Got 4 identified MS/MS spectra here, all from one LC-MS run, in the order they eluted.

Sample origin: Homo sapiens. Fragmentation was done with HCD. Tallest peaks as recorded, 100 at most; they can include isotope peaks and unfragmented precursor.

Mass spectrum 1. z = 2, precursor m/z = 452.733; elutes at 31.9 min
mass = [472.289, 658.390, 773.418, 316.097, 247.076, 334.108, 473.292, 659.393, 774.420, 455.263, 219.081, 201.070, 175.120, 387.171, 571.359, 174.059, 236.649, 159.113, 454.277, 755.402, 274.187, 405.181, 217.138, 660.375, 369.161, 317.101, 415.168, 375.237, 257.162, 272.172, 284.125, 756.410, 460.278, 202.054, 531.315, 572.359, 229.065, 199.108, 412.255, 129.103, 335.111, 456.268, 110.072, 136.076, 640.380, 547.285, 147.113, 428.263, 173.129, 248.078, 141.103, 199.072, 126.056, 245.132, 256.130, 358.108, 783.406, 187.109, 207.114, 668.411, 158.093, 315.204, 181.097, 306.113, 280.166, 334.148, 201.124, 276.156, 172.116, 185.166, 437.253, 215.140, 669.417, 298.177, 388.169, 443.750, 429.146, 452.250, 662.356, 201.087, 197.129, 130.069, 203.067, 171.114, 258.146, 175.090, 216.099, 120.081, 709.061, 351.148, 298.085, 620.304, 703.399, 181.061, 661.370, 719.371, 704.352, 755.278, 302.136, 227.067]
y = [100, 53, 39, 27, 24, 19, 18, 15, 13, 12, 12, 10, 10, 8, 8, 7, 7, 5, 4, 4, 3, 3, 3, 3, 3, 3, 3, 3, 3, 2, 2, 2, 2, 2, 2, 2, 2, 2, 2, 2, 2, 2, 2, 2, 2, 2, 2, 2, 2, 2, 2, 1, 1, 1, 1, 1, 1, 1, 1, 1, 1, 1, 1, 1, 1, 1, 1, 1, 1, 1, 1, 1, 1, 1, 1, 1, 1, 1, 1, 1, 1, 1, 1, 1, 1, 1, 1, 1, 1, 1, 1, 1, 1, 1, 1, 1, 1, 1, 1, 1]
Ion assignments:
mz,ion
175.120,y1+ +R
274.187,y2+ +V
375.237,y3+ +T
472.289,y4+ +P
236.649,y4++
571.359,y5+ +V
658.390,y6+ +S
773.418,y7+ +D
247.076,b2+ +MD
334.108,b3+ +S
158.093,y1-NH3+
257.162,y2-NH3+
454.277,y4-H2O+
455.263,y4-NH3+
640.380,y6-H2O+
755.402,y7-H2O+
229.065,b2-H2O+
316.097,b3-H2O+
415.168,b4-H2O+
219.081,a2+
306.113,a3+
159.113,int SV-CO
171.114,int PT-CO
173.129,int TV-CO
181.097,int PT-H2O
187.109,int SV
197.129,int VP
199.108,int PT
201.124,int TV
203.067,int DS
280.166,int VPT-H2O
284.125,int DSV-H2O
298.177,int VPT
302.136,int DSV
248.078,b2+ 13C
317.101,b3-H2O+ 13C
335.111,b3+ 13C
456.268,y4-NH3+ 13C
473.292,y4+ 13C
572.359,y5+ 13C
659.393,y6+ 13C
756.410,y7-H2O+ 13C
774.420,y7+ 13C
Sequence: MDSVPTVR
Probability correct: 99%
Monoisotopic mass: 903.4484 Da | Share of listed intensity explained: 82% | Cleavages seen: 7 of 7 | Organism: Homo sapiens | Stretches of unproven order: none

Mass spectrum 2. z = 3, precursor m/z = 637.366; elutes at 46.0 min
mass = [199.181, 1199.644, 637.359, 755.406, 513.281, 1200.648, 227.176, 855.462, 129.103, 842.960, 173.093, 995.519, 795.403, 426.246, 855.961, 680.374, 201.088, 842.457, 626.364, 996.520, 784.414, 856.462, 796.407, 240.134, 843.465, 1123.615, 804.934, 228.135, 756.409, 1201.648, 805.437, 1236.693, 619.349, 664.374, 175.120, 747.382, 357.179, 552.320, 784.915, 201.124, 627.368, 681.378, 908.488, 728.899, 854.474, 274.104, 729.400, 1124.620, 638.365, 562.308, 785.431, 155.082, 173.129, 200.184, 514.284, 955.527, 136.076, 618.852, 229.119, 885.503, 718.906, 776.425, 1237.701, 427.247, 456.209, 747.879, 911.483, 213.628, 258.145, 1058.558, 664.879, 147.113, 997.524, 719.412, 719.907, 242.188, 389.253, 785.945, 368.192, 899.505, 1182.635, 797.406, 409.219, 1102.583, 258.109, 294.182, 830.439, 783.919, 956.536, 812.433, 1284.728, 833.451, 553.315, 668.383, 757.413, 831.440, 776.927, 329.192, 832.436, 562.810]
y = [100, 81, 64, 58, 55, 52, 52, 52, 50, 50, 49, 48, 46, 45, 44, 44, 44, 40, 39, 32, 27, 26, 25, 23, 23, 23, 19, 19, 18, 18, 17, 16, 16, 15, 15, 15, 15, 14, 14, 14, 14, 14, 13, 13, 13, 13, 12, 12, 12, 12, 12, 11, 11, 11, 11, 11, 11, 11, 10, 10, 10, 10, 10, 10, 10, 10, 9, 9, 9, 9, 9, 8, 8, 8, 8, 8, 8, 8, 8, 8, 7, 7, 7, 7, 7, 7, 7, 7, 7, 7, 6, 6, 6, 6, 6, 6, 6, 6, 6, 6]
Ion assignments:
mz,ion
175.120,y1+ +R
329.192,y3+ +GP
426.246,y4+ +P
213.628,y4++
513.281,y5+ +S
626.364,y6+ +I
755.406,y7+ +E
854.474,y8+ +V
955.527,y9+ +T
1102.583,y10+ +F
1199.644,y11+ +P
664.374,y12++ +K
728.899,y13++ +E
842.457,y15++ +VQ
227.176,b2+ +LI
1284.728,b11+
409.219,y4-NH3+
1182.635,y11-NH3+
783.919,y14-H2O++
784.414,y14-NH3++
833.451,y15-H2O++
199.181,a2+
637.359,precursor+++
155.082,int PG
173.129,int TV-CO
201.124,int TV
228.135,int VQ
229.119,int VE
240.134,int EK-H2O
258.109,int QE
258.145,int EK
357.179,int VQE
200.184,a2+ 13C
427.247,y4+ 13C
514.284,y5+ 13C
627.368,y6+ 13C
664.879,y12++ 13C
729.400,y13++ 13C
756.409,y7+ 13C
757.413,y7+ 13C2
784.915,y14-NH3++ 13C
842.960,y15++ 13C
843.465,y15++ 13C2
956.536,y9+ 13C
1200.648,y11+ 13C
1201.648,y11+ 13C2
Sequence: LIVQEKPFTVEISPGPR
Probability correct: 99%
Monoisotopic mass: 1909.0673 Da | Share of listed intensity explained: 54% | Cleavages seen: 13 of 16 | Organism: Homo sapiens | Stretches of unproven order: V3-Q4, G15-P16

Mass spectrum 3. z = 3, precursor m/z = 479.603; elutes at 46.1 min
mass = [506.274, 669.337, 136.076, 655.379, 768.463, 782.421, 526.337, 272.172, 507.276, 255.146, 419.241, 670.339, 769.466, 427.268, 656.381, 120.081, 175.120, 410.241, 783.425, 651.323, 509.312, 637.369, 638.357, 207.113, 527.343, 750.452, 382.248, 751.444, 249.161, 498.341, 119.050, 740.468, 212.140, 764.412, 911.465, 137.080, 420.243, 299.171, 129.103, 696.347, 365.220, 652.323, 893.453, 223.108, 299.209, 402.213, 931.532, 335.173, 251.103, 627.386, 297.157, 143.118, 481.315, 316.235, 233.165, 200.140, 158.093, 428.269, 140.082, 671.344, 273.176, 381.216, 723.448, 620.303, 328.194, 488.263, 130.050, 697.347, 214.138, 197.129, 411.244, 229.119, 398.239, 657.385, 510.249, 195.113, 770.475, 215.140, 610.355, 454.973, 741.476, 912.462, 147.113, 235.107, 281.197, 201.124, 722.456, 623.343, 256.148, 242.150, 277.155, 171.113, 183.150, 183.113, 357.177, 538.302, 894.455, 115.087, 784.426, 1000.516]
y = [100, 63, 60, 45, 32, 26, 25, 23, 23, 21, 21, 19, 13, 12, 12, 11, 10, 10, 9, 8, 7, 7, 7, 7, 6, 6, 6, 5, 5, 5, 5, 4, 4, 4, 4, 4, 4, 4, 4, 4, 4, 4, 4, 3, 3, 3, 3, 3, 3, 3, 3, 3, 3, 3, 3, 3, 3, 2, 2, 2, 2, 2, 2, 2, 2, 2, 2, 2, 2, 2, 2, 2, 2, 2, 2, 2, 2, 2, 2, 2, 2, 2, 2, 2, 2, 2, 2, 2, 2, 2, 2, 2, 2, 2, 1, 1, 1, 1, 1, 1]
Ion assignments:
mz,ion
175.120,y1+ +R
272.172,y2+ +P
419.241,y3+ +F
506.274,y4+ +S
669.337,y5+ +Y
335.173,y5++
782.421,y6+ +L
911.465,y7+ +E
299.209,b3+ +KGI
427.268,b4+ +Q
214.138,b4++
526.337,b5+ +V
655.379,b6+ +E
328.194,b6++
768.463,b7+ +L
931.532,b8+ +Y
158.093,y1-NH3+
255.146,y2-NH3+
402.213,y3-NH3+
488.263,y4-H2O+
651.323,y5-H2O+
764.412,y6-H2O+
893.453,y7-H2O+
281.197,b3-H2O+
410.241,b4-NH3+
509.312,b5-NH3+
637.369,b6-H2O+
638.357,b6-NH3+
750.452,b7-H2O+
751.444,b7-NH3+
498.341,a5+
627.386,a6+
740.468,a7+
143.118,int GI-CO
171.113,int GI
201.124,int VE-CO
207.113,int SF-CO
223.108,int YS-CO
229.119,int VE
235.107,int SF
242.150,int IQ
249.161,int LY-CO
251.103,int YS
277.155,int LY
299.171,int GIQ
357.177,int QVE
398.239,int GIQV
120.081,immonium F
136.076,immonium Y
137.080,immonium Y 13C
256.148,y2-NH3+ 13C
273.176,y2+ 13C
411.244,b4-NH3+ 13C
420.243,y3+ 13C
428.269,b4+ 13C
507.276,y4+ 13C
527.343,b5+ 13C
652.323,y5-H2O+ 13C
656.381,b6+ 13C
657.385,b6+ 13C2
670.339,y5+ 13C
671.344,y5+ 13C2
741.476,a7+ 13C
769.466,b7+ 13C
770.475,b7+ 13C2
783.425,y6+ 13C
784.426,y6+ 13C2
894.455,y7-H2O+ 13C
912.462,y7+ 13C
Sequence: KGIQVELYSFPR
Probability correct: 99%
Monoisotopic mass: 1435.7823 Da | Share of listed intensity explained: 90% | Cleavages seen: 9 of 11 | Organism: Homo sapiens | Stretches of unproven order: K1-I3

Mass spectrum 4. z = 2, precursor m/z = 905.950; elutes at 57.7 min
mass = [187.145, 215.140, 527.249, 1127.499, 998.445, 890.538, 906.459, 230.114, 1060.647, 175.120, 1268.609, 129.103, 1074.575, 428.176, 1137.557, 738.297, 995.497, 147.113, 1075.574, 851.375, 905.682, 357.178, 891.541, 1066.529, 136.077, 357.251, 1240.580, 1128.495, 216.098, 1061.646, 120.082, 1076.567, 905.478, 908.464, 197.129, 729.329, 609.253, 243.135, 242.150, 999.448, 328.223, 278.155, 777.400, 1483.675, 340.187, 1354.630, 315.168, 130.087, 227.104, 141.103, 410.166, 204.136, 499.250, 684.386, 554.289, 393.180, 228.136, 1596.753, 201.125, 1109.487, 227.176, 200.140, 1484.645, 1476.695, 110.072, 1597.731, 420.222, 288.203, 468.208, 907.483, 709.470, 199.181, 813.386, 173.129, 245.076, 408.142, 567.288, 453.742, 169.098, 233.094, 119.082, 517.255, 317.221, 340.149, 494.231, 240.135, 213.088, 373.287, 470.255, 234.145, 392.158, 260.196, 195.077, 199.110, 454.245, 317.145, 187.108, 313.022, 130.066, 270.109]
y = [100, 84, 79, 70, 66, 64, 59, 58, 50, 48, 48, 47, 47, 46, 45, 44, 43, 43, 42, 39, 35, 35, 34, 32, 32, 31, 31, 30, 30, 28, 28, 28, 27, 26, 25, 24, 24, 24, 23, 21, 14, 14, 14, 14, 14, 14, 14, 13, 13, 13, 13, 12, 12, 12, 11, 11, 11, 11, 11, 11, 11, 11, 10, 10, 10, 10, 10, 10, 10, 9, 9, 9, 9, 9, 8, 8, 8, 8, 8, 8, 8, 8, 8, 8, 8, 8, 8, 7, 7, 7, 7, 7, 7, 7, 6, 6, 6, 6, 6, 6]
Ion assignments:
mz,ion
147.113,y1+ +K
278.155,y2+ +M
393.180,y3+ +D
494.231,y4+ +T
609.253,y5+ +D
738.297,y6+ +E
851.375,y7+ +L
998.445,y8+ +F
1127.499,y9+ +E
1240.580,y10+ +I
1354.630,y11+ +N
1483.675,y12+ +E
1596.753,y13+ +L
215.140,b2+ +TI
328.223,b3+ +L
684.386,b6+ +ENI
129.103,y1-H2O+
130.087,y1-NH3+
1109.487,y9-H2O+
197.129,b2-H2O+
554.289,b5-NH3+
187.145,a2+
357.178,int LEN
120.082,immonium F
999.448,y8+ 13C
1128.495,y9+ 13C
Sequence: TILENIEFLEDTDMK
Probability correct: 99%
Monoisotopic mass: 1809.8706 Da | Share of listed intensity explained: 36% | Cleavages seen: 13 of 14 | Organism: Homo sapiens | Stretches of unproven order: T1-I2